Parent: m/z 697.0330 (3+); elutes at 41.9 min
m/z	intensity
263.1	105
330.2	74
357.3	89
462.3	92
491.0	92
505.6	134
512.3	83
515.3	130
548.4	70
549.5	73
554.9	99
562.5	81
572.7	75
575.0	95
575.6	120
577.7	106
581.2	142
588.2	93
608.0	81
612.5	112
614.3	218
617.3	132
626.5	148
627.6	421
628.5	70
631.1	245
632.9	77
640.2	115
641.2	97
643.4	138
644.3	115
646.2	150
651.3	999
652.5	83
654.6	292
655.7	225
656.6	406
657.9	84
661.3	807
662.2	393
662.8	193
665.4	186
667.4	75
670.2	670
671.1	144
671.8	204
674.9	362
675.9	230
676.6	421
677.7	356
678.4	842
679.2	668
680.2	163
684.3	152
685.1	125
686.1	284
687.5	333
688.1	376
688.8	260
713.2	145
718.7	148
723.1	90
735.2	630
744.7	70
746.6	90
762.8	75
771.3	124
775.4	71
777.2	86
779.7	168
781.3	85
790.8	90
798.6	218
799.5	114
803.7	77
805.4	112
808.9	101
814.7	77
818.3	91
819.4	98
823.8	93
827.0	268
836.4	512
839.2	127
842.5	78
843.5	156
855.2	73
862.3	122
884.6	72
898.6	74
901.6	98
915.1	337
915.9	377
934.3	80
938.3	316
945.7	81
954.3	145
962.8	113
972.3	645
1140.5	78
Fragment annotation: {"462.3": "y4", "549.5": "y5", "678.4": "y6", "735.2": "y7", "836.4": "y8", "515.3": "b5", "614.3": "b6", "798.6": "b8", "1140.5": "b12", "627.6": "b13(2+)", "814.7": "b17(2+)", "915.9": "b19(2+)", "972.3": "b20(2+)", "819.4": "y8-NH3", "667.4": "b7-H2O", "781.3": "b8-NH3", "799.5": "b8 isotope"}
Peptide: DQDGVVAIVGSVLTGESMAIK
ID confidence: very strong, 99%
Formula: C89H153N23O32S
Explained intensity: 24%
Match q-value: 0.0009
Precursor neutral mass: 2088.077 Da
Order taken from the database: D1-V5, A7-I8, V9-V12, M18-A19

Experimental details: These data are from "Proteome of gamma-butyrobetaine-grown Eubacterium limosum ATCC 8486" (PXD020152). This sample is of Eubacterium limosum origin. Sample conditions: strain: ATCC 8486; genome: CP019962.1; material: cells; treatment: gamma-butyrobetaine as growth substrate; dose: 50 mM; medium: defined anaerobic low salt medium. The digest was prepared with trypsin. The measurements were made on Orbitrap Fusion. The fragment scans are low resolution (about ±0.5 m/z).